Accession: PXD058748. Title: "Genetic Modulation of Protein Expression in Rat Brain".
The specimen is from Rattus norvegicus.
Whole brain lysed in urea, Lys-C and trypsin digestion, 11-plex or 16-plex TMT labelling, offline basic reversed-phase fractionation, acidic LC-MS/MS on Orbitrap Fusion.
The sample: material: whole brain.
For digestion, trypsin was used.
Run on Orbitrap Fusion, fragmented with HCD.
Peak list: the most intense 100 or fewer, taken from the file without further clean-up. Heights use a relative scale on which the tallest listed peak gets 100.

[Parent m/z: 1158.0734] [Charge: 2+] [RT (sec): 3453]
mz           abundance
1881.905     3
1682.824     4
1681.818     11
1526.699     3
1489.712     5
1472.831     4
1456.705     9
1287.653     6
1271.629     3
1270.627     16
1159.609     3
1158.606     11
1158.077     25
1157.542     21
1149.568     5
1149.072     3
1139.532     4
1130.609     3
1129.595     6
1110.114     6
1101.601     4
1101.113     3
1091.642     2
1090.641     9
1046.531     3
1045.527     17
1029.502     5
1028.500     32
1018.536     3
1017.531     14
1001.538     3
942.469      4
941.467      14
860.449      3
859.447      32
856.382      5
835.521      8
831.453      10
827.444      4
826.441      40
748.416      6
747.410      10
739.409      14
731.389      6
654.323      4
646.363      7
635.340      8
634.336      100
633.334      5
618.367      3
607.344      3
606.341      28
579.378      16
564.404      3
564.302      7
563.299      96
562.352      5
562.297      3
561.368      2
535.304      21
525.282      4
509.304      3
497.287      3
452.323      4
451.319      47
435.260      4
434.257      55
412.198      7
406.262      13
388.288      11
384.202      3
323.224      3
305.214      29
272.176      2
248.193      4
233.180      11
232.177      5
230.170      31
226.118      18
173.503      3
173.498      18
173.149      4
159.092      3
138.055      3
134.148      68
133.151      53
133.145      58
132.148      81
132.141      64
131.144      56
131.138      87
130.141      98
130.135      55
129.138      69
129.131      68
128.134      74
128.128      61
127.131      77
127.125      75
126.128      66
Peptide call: [TMTpro]-EEAPQWLESDSC[Carbamidomethyl]QK[TMTpro]
Match confidence: 0.99
Calculated mass: 2314.1397 Da
Precursor error: -3.2 ppm
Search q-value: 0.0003
Source protein: WD repeat and FYVE domain-containing protein 1 (Wdfy1, A0A0G2K3L8)
Measured neutral mass: 2314.132 Da
Peak identities:
126.13	reporter
127.13	reporter
127.13	reporter
128.13	reporter
128.13	reporter
129.13	reporter
129.14	reporter
130.14	reporter
130.14	reporter
131.14	reporter
131.14	reporter
132.14	reporter
132.15	reporter
133.15	reporter
133.15	reporter
134.15	reporter
159.09	imm W
226.12	int PQ
305.21	cleaved tag
406.26	a1
412.20	int PQW
434.26	b1
435.26	b1 isotope
451.32	y1
452.32	y1 isotope
525.28	int PQWL
535.30	a2
561.37	y2-H2O
562.35	y2-NH3
563.30	b2
564.30	b2 isotope
579.38	y2
606.34	a3
607.34	a3 isotope
634.34	b3
635.34	b3 isotope
654.32	int PQWLE
731.39	b4
739.41	y3
826.44	y4
827.44	y4 isotope
831.45	a5
859.45	b5
860.45	b5 isotope
941.47	y5
942.47	y5 isotope
1017.53	a6
1018.54	a6 isotope
1028.50	y6
1029.50	y6 isotope
1045.53	b6
1046.53	b6 isotope
1139.53	y7-H2O
1149.07	p-H2O++
1149.57	p-H2O++ isotope
1158.08	p++
1270.63	y8
1271.63	y8 isotope
1287.65	b8
1456.71	y9
1489.71	b10
1681.82	y11
1682.82	y11 isotope
1881.91	y13